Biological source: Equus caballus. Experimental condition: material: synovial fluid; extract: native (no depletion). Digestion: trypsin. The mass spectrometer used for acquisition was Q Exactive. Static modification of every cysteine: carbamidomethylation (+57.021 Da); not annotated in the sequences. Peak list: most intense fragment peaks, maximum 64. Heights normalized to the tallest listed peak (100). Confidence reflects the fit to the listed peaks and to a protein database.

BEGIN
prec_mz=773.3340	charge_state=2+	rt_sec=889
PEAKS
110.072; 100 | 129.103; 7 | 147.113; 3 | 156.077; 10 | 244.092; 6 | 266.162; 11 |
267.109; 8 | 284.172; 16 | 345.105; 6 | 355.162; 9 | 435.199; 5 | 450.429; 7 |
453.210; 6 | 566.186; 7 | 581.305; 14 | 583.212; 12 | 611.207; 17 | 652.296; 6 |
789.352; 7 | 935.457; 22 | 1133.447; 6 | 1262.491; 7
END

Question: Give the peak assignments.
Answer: 110.072: imm. H; 129.103: y1-H2O; 147.113: y1; 244.092: internal NE; 266.162: y2-H2O; 267.109: internal EH; 284.172: y2; 345.105: b3; 355.162: internal PQE; 435.199: internal PAEH; 581.305: y5; 583.212: a5; 611.207: b5; 652.296: internal PQEPAE; 935.457: y8; 1133.447: b10; 1262.491: b11

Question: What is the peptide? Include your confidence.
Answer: DDNEHPQEPAEHK
Estimated confidence: very high, 99%
Could also be: none

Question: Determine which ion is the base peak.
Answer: The peak at m/z 110.072 is imm. H: the immonium ion of histidine.